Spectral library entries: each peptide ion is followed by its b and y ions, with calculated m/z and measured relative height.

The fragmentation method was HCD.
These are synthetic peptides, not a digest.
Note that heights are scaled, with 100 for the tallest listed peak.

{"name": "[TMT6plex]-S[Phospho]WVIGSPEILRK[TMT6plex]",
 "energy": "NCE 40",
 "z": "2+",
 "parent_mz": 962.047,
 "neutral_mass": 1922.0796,
 "mz": [376.276,1128.694,1241.778,984.640,758.545,1340.846,397.169,1526.926,1071.672,621.393,682.316,564.851,492.824],
 "y": [100,88,65,56,30,30,29,23,18,10,10,9,8],
 "ann": ["y1","y8","y9","y6","y4","y10","b1","y11","y7","y9(2+)","b3","y8(2+)","y6(2+)"]}

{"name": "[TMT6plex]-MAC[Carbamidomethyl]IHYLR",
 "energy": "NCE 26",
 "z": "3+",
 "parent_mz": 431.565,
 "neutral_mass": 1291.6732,
 "mz": [451.266,592.278,588.325,294.666,705.363,421.714,288.203,175.119,701.409,503.246,351.208,466.742,361.211,932.477,842.421,861.440],
 "y": [100,77,74,60,49,39,20,19,10,8,7,6,4,4,2,2],
 "ann": ["y3","b3","y4","y4(2+)","b4","b5(2+)","y2","y1","y5","b6(2+)","y5(2+)","y7(2+)","b1","y7","b5","y6"]}

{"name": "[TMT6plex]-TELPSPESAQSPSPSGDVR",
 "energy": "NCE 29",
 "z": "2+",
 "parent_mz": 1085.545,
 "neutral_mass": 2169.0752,
 "mz": [274.187,573.345,1597.745,460.260,1896.902,757.429,1413.661,814.405,1070.557,1356.684,1710.829,1187.565,1269.652,901.437,331.218,175.119,983.525,1500.693,630.321,670.397,1141.594,1540.769,1839.872,1029.496,799.376,1100.533,707.334,446.236,717.353,855.918,1316.608,1995.971,389.214,533.268,1724.854],
 "y": [100,96,93,76,27,25,25,20,18,17,17,16,16,14,13,12,12,10,8,8,8,7,7,6,5,5,4,2,2,2,2,2,1,1,1],
 "ann": ["y2","b3","y16","b2","b17","b5","y14","y8","b8","b11","y17","y12","b10","y9","b1","y1","b7","y15","y6","b4","b9","b13","y18","y10","y16(2+)","y11","y14(2+)","y4","y7","y17(2+)","y13","b18","y3","y5","b15"]}

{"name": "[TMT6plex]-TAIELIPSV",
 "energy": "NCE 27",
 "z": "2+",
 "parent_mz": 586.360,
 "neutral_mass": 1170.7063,
 "mz": [302.171,870.550,757.466,644.382,205.118,415.255,515.339],
 "y": [100,82,38,10,5,2,2],
 "ann": ["y3","b6","b5","b4","y2","y4","b3"]}

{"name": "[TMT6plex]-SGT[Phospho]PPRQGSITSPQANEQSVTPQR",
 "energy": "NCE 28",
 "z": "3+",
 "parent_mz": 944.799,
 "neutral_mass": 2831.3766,
 "mz": [1139.580,944.480,555.238,400.230,677.839,815.437,1354.671,453.226,501.278,687.378,739.864,1009.481,1042.528,1058.522,1129.560,175.119,645.824,696.348,852.419,887.938,1073.510,1091.054,1441.703],
 "y": [100,27,15,4,3,3,3,2,2,2,2,2,2,2,2,1,1,1,1,1,1,1,1],
 "ann": ["y21(2+)","y8","b3","y3","y12(2+)","y7","y12","b6(2+)","y4","y6","b12(2+)","b17(2+)","y19(2+)","y9","y10","y1","b10(2+)","b11(2+)","b14(2+)","b15(2+)","b18(2+)","y20(2+)","y13"]}

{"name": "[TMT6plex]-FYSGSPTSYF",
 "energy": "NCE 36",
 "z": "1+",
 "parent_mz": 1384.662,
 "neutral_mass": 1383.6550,
 "mz": [377.239,684.355,771.387,540.302,627.334,969.488,1056.520,329.150,614.282,166.086,868.440],
 "y": [100,74,65,64,57,14,8,6,6,2,2],
 "ann": ["b1","b4","b5","b2","b3","b7","b8","y2","y5","y1","b6"]}

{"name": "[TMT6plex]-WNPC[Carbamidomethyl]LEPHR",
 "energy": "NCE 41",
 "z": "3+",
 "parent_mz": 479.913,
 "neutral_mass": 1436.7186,
 "mz": [530.292,409.231,175.119,651.357,416.250,538.273,811.388,312.178,787.376,205.119,627.345,908.441,326.182,900.460],
 "y": [100,61,38,25,23,13,12,9,9,4,2,2,1,1],
 "ann": ["b2","y3","y1","y5","b1","y4","y6","y2","b4","y3(2+)","b3","y7","y5(2+)","b5"]}

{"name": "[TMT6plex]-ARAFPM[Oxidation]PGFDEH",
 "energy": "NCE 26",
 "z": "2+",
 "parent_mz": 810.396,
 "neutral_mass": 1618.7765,
 "mz": [668.339,732.861,156.077,1464.714,919.502,675.414,1335.672,285.119,400.146,945.377,610.826,1220.645,547.215,457.308,528.346,1073.576,1092.446],
 "y": [100,83,73,49,46,27,27,20,18,17,9,8,7,5,5,5,5],
 "ann": ["b10(2+)","b11(2+)","y1","b11","b6","b4","b10","y2","y3","y8","b9(2+)","b9","y4","b2","b3","b8","y9"]}

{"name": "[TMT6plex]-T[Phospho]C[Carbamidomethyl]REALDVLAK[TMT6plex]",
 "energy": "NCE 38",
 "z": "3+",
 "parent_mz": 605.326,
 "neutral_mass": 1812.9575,
 "mz": [447.313,578.257,659.465,560.397,376.276,702.398,464.201,428.683,774.492,627.791,520.744,364.162,411.184,887.576,684.333,958.613,622.382,1040.480,1087.656,280.702,330.236,719.852],
 "y": [100,100,79,74,46,31,29,25,22,21,18,17,15,9,8,7,6,4,4,3,2,2],
 "ann": ["y2","b7(2+)","y4","y3","y1","y10(2+)","b5(2+)","b4(2+)","y5","b8(2+)","b6(2+)","b3(2+)","b1","y6","b9(2+)","y7","y9(2+)","b6","y8","y3(2+)","y4(2+)","b10(2+)"]}

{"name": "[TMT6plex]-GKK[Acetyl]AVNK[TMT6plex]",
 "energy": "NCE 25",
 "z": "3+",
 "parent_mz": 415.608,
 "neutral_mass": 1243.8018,
 "mz": [490.319,415.768,293.200,330.716,589.387,415.287,328.718,376.276,660.424,378.252,656.429,585.392,245.663,295.197],
 "y": [100,77,44,36,26,22,19,16,14,9,8,7,2,2],
 "ann": ["y2","y5(2+)","b3(2+)","y4(2+)","y3","b2","b4(2+)","y1","y4","b5(2+)","b4","b3","y2(2+)","y3(2+)"]}

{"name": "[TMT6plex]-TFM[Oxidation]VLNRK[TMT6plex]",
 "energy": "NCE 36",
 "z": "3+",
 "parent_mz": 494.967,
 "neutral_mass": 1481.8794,
 "mz": [376.276,478.286,625.322,331.218,724.390,429.790,266.692,323.714,380.256,576.842,759.504],
 "y": [100,83,52,48,30,26,13,13,9,4,4],
 "ann": ["y1","b2","b3","b1","b4","y5(2+)","y2(2+)","y3(2+)","y4(2+)","y7(2+)","y4"]}